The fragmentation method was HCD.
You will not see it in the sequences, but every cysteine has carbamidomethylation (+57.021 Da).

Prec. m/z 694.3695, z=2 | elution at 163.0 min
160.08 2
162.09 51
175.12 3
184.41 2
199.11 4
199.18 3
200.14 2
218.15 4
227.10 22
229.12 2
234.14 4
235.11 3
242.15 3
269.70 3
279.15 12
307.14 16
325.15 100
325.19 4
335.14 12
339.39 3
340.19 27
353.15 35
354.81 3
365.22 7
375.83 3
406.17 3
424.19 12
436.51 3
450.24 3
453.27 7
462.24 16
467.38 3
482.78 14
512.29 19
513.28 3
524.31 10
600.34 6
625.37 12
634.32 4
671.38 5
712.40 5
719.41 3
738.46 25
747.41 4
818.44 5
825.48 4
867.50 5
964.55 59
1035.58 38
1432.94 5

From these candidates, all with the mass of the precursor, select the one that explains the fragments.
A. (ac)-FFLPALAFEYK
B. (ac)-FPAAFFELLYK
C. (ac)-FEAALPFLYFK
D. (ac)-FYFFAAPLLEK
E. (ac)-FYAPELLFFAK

E = (ac)-FYAPELLFFAK.

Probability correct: 0.99
Explained peaks: a2 (325.15) | y8 (964.55) | a1 (162.09) | y9 (1035.58) | b2 (353.15) | internal-PEL (340.19) | y6 (738.46) | internal-PE (227.10) | y4 (512.29) | y8 2+ (482.78) | y5 (625.37) | b2-H2O (335.14) | b3 (424.19) | y3 (365.22) | internal-PELL (453.27) | internal-PELLF (600.34) | y7 (867.50) | internal-PE-CO (199.11) | y2 (218.15) | internal-PELLFF (747.41) | internal-YA (235.11) | b3-H2O (406.17) | y2-H2O (200.14)